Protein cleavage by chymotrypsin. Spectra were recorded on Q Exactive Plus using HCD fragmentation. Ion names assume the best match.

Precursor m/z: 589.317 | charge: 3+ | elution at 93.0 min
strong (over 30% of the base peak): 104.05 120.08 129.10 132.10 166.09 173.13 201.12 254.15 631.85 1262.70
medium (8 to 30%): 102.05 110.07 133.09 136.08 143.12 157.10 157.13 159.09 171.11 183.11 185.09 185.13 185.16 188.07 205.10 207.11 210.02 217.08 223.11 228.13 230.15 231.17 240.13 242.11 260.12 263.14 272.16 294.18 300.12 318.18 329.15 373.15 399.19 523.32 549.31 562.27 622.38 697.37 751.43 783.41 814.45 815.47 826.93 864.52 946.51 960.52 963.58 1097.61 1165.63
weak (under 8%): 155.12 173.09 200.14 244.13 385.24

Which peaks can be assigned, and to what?
imm E 102.05, imm M 104.05, imm F 120.08, int PS-CO 157.10, y1 166.09, int AT 173.09, a2 173.13, b2-H2O 183.11, int PS 185.09, b2 201.12, int TK 230.15, int SAT-H2O 242.11, b3-H2O 254.15, int SAT 260.12, b3 272.16, y2 294.18, int PSD 300.12, int PSDV 399.19, y4 523.32, y5 622.38, y11^2 631.85, y12^2 697.37, y6 751.43, y14^2 783.41, y15^2 826.93, y7 864.52, y8 963.58, y10 1165.63, y11 1262.70

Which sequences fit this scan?
LSATMPSDVLEVTKKF, probability 0.99